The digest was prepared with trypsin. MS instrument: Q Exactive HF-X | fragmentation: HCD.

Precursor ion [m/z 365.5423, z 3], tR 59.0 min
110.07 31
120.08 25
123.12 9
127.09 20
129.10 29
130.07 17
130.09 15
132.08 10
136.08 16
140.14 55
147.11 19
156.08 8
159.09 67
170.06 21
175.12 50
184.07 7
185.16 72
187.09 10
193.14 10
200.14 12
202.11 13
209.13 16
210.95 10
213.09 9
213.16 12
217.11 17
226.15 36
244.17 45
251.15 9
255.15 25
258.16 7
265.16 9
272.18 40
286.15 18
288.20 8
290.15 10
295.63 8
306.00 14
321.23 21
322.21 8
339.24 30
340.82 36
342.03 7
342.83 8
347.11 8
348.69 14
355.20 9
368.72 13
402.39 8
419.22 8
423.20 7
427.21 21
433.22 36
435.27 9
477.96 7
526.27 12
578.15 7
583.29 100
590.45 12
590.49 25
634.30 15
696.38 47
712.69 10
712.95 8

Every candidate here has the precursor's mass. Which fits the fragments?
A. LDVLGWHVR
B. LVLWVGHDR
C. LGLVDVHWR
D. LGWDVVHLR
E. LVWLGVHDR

LVWLGVHDR, choice E. Compare the matched b and y ions: 1 for A, 5 for B, 1 for C, 2 for D and 8 for E.

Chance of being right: 99%
Marked peaks:
  110.07 immonium H
  159.09 immonium W
  175.12 y(1)+
  185.16 a(2)+
  213.16 b(2)+
  290.15 y(2)+
  348.69 y(6)++
  427.21 y(3)+
  433.22 y(7)-NH3++
  526.27 y(4)+
  583.29 y(5)+
  696.38 y(6)+